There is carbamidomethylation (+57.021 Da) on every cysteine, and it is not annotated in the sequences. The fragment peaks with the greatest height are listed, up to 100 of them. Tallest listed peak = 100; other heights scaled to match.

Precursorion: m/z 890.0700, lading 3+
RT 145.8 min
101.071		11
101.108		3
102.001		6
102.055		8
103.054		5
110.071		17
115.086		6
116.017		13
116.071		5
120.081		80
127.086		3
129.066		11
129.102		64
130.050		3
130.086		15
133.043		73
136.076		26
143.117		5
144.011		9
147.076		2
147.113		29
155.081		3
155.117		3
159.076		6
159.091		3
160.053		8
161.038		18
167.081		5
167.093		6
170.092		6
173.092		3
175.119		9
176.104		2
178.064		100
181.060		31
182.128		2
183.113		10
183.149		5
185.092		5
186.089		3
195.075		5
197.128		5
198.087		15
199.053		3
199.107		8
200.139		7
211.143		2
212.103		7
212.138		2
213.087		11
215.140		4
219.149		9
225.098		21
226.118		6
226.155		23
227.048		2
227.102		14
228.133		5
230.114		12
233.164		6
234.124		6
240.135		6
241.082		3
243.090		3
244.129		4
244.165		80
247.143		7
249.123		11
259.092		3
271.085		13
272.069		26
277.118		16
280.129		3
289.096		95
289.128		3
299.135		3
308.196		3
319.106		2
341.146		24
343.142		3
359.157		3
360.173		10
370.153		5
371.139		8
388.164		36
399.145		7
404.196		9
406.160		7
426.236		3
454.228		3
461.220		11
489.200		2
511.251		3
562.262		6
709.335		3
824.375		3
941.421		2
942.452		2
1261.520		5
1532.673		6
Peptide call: CQVFEETQIGGERYNFFTGCPK with an M+1 precursor (prob. 85%)
PTMs: only the fixed ones
Chemical formula: C117H171N31O37S2
Theoretical neutral mass: 2666.1894 Da
Intensity explained: 61%
Organism: Homo sapiens
Residues whose order the peaks leave open: C1-Q2, F4-F16
Interpreted peaks: 101.071 is immonium Q | 101.108 is immonium K | 102.055 is immonium E | 120.081 is immonium F | 129.102 is y1-H2O | 130.086 is y1-NH3 | 133.043 is a1 | 136.076 is immonium Y | 147.113 is y1 | 159.076 is internal TG | 200.139 is internal QV-CO | 212.103 is internal TQ-H2O | 219.149 is internal VF-CO | 226.155 is y2-H2O | 228.133 is internal QV | 230.114 is internal TQ | 241.082 is internal EE-H2O | 244.165 is y2 | 247.143 is internal VF | 249.123 is internal FT | 259.092 is internal EE | 271.085 is b2-H2O | 272.069 is b2-NH3 | 277.118 is internal FE | 289.096 is b2 | 319.106 is internal TGC | 341.146 is internal ETQ-H2O | 359.157 is internal ETQ | 360.173 is a3 | 370.153 is b3-H2O | 371.139 is b3-NH3 | 388.164 is b3 | 404.196 is y3 | 406.160 is internal FEE | 461.220 is y4 | 562.262 is y5 | 709.335 is y6

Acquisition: The specimen is from Homo sapiens. Sample details: strain: HUVEC (primary human umbilical vein endothelial cells); material: endothelial cells; extract: cytoplasmic protein fraction; treatment: untreated control; method: Q Exactive, data-dependent acquisition, label-free. Peptides were produced with trypsin as the protease. The peptide ions were fragmented by HCD.